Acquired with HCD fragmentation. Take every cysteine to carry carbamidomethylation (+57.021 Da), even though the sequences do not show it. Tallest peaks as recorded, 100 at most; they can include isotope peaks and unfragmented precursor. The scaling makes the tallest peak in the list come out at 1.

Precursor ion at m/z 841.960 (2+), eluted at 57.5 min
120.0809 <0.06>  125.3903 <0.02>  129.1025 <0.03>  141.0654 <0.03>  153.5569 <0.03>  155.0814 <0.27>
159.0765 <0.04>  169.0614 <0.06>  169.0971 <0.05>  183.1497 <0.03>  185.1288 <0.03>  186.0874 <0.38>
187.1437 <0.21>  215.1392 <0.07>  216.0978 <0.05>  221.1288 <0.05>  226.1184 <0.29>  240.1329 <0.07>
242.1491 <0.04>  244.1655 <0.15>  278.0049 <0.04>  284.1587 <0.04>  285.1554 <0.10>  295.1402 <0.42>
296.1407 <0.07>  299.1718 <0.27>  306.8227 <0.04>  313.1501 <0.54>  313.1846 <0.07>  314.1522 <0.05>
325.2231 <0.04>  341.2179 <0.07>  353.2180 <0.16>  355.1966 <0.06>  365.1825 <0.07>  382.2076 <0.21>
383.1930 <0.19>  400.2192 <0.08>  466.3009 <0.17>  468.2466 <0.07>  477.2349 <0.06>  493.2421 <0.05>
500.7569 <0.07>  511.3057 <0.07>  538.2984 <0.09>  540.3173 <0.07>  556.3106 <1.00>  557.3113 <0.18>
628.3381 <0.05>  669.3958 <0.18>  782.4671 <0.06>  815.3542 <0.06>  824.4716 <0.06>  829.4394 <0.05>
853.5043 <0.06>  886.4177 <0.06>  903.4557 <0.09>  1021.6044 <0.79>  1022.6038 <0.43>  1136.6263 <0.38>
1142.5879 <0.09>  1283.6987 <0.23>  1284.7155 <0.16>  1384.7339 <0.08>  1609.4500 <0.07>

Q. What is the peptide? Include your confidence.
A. ANLTFDPAALLPGASPK 0.99

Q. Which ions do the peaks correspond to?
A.
m/z 244.1655: y2
m/z 556.3106: y6
m/z 669.3958: y7
m/z 1021.6044: y11
m/z 511.3057: y11^2+
m/z 1136.6263: y12
m/z 1283.6987: y13
m/z 186.0874: b2
m/z 299.1718: b3
m/z 400.2192: b4
m/z 129.1025: y1-H2O
m/z 313.1846: y3-H2O
m/z 538.2984: y6-H2O
m/z 169.0614: b2-NH3
m/z 382.2076: b4-H2O
m/z 383.1930: b4-NH3
m/z 141.0654: AS-H2O internal
m/z 155.0814: PG internal
m/z 159.0765: AS internal
m/z 169.0971: PA internal
m/z 185.1288: AL internal
m/z 187.1437: LT-CO internal
m/z 215.1392: LT internal
m/z 216.0978: GAS internal
m/z 226.1184: PGA internal
m/z 240.1329: PAA internal
m/z 313.1501: PGAS internal
m/z 353.2180: PAAL internal
m/z 466.3009: PAALL internal
m/z 477.2349: LTFD internal
m/z 120.0809: imm(F)
m/z 314.1522: PGAS internal M+1
m/z 557.3113: y6 M+1
m/z 1022.6038: y11 M+1

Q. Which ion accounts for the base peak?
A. You are looking at y6 at m/z 556.3106, which corresponds to the last 6 residues (PGASPK), charge 1+.